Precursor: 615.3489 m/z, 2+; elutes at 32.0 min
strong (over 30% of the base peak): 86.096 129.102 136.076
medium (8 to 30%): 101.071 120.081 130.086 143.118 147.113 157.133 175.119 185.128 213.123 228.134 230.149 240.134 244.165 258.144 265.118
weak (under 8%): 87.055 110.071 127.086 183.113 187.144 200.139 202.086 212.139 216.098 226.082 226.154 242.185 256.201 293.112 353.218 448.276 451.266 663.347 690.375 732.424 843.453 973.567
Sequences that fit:
  AGVQAILNTTNK	55%
  KLEADVAQVQK isolated at M+1	5%
More than one peptide fits the precursor and some of the fragments.
Ion assignments under the best match:
86.096	Imm-L/I
87.055	Imm-N
101.071	a2
129.102	y1-H2O
130.086	y1-NH3
147.113	y1
200.139	a3
228.134	b3
690.375	y6

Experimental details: The protein sample was treated with trypsin for digestion. The data were collected using HCD fragmentation.